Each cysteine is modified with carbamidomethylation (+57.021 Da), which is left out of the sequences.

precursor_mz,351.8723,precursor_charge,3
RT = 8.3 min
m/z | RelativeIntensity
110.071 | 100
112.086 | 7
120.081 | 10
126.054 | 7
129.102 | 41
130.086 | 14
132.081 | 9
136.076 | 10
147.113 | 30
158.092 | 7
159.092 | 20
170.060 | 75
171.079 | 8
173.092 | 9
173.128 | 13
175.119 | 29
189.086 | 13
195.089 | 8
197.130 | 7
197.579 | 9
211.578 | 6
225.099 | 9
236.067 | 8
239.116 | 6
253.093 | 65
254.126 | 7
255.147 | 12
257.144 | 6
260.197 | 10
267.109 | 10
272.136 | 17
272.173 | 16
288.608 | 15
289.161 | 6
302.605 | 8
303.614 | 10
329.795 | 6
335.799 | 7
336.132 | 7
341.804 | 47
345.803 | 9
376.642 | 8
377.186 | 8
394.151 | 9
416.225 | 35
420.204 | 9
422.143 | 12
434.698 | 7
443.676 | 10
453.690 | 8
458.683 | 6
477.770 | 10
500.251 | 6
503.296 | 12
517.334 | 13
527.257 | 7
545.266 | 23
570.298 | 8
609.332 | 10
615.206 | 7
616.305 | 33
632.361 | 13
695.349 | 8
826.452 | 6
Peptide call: VKGHDGSLLK
Confidence: 0.99
Calculated monoisotopic mass: 1052.5978 Da; Share of listed intensity explained: 24%; Bonds covered: 6 of 9; From protein: Alpha-2-macroglobulin like 1 (A2ML1, F1MB32); Position in protein: 365-374; Species: Bos taurus; Order not shown by the fragments: K2-G3, G6-L8
Assigned peaks: 147.11 y1 | 260.20 y2 | 517.33 y5 | 632.36 y6 | 257.14 y7 3+ | 477.77 y9 2+ | 129.10 y1-H2O | 130.09 y1-NH3 | 110.07 immonium H

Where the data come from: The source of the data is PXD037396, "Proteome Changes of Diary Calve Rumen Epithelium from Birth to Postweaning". This sample is of Bos taurus origin. Recorded for this sample: strain: Holstein; material: rumen epithelium. Proteins were proteolysed with trypsin. Run on Q Exactive HF, fragmented with HCD.